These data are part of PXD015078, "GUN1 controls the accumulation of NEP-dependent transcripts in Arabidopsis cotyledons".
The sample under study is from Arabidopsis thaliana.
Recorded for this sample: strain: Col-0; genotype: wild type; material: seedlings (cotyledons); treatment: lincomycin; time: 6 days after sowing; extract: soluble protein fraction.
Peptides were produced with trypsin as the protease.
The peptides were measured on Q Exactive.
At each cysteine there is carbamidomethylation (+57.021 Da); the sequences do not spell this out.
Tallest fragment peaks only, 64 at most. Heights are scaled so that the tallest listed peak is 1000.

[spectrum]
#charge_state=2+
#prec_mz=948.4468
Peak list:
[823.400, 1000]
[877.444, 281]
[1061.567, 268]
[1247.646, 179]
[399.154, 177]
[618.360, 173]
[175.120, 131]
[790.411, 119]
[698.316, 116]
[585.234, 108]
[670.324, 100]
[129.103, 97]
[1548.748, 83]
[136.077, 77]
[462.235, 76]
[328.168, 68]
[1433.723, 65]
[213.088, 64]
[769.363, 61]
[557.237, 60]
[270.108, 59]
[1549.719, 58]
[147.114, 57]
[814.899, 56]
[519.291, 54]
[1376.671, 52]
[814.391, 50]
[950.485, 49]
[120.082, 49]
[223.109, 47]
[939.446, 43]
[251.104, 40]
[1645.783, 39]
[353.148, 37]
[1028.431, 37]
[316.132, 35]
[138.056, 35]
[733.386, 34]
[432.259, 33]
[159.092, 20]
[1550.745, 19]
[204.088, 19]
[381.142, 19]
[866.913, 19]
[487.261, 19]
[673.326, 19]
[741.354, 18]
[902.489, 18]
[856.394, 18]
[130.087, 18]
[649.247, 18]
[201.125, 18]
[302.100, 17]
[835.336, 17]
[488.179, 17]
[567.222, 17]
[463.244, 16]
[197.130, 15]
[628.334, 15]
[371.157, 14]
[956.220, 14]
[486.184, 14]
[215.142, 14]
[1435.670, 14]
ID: YSPN[Deamidated]GEWIASGDVSGTVR
Match probability: 0.99
Monoisotopic mass: 1894.8697 Da; Error: +4.9 ppm; Bonds covered: 13 of 17; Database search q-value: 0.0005; Neutral mass: 1894.879 Da; Order not shown by the fragments: G5-E6, I8-A9, G15-V17
Marked peaks:
- 136.077: imm. Y
- 159.092: imm. W
- 175.120: y_1
- 201.125: int(TV)
- 213.088: int(PN[Deamidated])
- 223.109: a_2
- 251.104: b_2
- 270.108: int(PN[Deamidated]G)
- 302.100: int(N[Deamidated]GE)
- 316.132: int(EW)
- 399.154: int(PN[Deamidated]GE)
- 432.259: y_4
- 488.179: int(N[Deamidated]GEW)
- 519.291: y_5
- 585.234: int(PN[Deamidated]GEW)
- 618.360: y_6
- 649.247: b_6
- 698.316: int(PN[Deamidated]GEWI)
- 733.386: y_7
- 790.411: y_8
- 814.391: y_16-H2O^2
- 814.899: y_16-H2O^2+i
- 823.400: y_16^2
- 835.336: b_7
- 866.913: y_17^2
- 877.444: y_9
- 939.446: parent-H2O^2
- 1061.567: y_11
- 1247.646: y_12
- 1433.723: y_14
- 1548.748: y_15
- 1645.783: y_16